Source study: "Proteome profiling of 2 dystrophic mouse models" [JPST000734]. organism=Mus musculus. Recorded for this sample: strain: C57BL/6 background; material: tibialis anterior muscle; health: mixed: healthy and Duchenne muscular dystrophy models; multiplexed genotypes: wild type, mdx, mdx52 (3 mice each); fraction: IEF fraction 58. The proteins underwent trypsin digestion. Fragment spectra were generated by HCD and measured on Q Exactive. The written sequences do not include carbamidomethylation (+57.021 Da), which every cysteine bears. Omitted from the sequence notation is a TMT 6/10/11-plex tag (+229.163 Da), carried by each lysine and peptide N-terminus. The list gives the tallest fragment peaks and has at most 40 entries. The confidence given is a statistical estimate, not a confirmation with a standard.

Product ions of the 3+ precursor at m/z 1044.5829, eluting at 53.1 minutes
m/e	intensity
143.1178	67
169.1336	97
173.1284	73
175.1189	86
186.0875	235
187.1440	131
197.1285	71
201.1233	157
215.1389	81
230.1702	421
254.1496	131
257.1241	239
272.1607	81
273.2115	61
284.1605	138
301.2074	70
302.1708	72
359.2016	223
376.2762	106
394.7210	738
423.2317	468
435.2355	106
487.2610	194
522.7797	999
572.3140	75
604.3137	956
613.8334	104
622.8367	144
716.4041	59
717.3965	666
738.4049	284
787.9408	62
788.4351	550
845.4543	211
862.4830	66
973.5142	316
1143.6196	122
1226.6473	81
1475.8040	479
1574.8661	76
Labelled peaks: y1 (175.1189); y3 (435.2355); y10 (1475.8040); y10++ (738.4049); y11 (1574.8661); y11++ (787.9408); b1 (301.2074); b4 (604.3137); b5 (717.3965); b6 (788.4351); b7 (845.4543); b8 (973.5142); b10 (1143.6196); b11-H2O (1226.6473); a1 (273.2115); int VP-CO (169.1336); int VT-CO (173.1284); int GQ (186.0875); int TI-CO (187.1440); int VP (197.1285); int VT (201.1233); int TI (215.1389); int AVT-H2O (254.1496); int AGQ (257.1241); int AVT (272.1607); int TIS-H2O (284.1605); int TIS (302.1708); cleaved tag (230.1702)
ID: ASTDIAGQAVTISLVPVEEQTKPYR 0.90
Elemental formula: C133[13C]8H233N33[15N]2O44 | Explained intensity: 65% | Cleavages seen: 11 of 24 | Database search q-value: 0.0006 | Protein: Inactive tyrosine-protein kinase PEAK1 (Peak1, Q69Z38) | Protein positions: 440-464 | Species: Mus musculus | Observed mass: 3130.727 Da